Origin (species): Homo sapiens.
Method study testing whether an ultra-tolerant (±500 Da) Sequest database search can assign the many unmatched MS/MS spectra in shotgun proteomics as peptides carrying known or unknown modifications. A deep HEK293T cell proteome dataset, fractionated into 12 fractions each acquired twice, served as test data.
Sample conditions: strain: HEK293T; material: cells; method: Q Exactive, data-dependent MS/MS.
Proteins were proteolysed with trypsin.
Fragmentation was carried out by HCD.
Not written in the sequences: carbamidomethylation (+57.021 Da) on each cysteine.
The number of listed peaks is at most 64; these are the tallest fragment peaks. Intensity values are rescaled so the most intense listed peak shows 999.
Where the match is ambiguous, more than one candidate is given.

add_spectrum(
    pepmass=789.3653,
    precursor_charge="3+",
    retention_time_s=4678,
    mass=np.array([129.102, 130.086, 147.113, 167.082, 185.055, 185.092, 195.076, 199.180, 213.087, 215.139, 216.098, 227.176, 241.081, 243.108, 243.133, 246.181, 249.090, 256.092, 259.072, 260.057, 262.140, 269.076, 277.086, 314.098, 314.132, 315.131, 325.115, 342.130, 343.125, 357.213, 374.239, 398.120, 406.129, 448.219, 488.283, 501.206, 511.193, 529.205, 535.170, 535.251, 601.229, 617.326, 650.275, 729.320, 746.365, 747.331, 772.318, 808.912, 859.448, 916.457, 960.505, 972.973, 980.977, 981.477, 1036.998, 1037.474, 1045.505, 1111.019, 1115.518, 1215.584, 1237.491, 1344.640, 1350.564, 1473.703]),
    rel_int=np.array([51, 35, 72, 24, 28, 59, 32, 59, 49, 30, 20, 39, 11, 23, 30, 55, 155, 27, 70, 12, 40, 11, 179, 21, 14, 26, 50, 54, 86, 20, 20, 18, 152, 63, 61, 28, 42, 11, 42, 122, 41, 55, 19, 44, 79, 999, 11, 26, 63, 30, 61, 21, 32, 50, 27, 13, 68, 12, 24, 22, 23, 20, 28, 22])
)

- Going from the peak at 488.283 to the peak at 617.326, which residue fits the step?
  The two peaks differ by 129.043; this matches glutamate (E), residue mass 129.043.

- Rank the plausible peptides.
  M(ox)EEESQSQGRDLTLEENQVK [very high]

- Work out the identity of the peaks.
  y1 = 147.113 | y2 = 246.181 | y3 = 374.239 | y4 = 488.283 | y5 = 617.326 | y6 = 746.365 | y7 = 859.448 | y8 = 960.505 | y14^2+ = 808.912 | y16^2+ = 916.457 | y17^2+ = 980.977 | y18^2+ = 1045.505 | b2 = 277.086 | b3 = 406.129 | b4 = 535.170 | y1-H2O = 129.102 | y1-NH3 = 130.086 | y3-NH3 = 357.213 | y18-NH3^2+ = 1036.998 | b2-CH4SO = 213.087 | b2-H2O = 259.072 | b3-CH4SO = 342.130 | a2 = 249.090 | y17^2+ isotope = 981.477